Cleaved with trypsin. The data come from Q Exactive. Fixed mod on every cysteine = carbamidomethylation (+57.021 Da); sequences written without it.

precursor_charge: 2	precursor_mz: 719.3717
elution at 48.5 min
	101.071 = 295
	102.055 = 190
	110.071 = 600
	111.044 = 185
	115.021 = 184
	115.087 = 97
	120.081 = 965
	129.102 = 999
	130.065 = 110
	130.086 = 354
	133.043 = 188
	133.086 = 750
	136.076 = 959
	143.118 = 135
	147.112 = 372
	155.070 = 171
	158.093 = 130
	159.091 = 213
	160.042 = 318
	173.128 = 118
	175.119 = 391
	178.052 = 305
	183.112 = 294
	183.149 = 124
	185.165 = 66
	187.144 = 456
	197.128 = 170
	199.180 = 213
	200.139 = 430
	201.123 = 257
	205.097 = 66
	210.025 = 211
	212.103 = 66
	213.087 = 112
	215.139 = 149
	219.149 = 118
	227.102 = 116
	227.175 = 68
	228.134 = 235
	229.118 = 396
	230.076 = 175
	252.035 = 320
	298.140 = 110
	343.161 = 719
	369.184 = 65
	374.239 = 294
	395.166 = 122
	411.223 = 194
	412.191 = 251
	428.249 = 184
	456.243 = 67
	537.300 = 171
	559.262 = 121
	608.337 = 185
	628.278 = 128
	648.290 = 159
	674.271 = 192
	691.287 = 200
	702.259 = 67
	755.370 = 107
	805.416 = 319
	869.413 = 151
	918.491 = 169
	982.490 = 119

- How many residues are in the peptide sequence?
  It contains 13 residues.

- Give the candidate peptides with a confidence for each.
  LDNLLNM(+15.99)AYGGIK (very high)

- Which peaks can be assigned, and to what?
  147.112 y(1) +K; 374.239 y(4) +GGI; 537.300 y(5) +Y; 608.337 y(6) +A; 755.370 y(7) +M(+15.99); 869.413 y(8) +N; 982.490 y(9) +L; 229.118 b(2) +LD; 343.161 b(3) +N; 456.243 b(4) +L; 129.102 y(1)-H2O; 130.086 y(1)-NH3; 805.416 y(8)-CH4SO; 201.123 a(2); 428.249 a(4); 228.134 internal GGI; 136.076 imm Y

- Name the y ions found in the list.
  y1, y4, y5, y6, y7, y8 and y9.

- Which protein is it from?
  ELAV-like protein 2 (elavl2, Q91903), residues 267 to 279 (not unique: other genes encoding it, 1).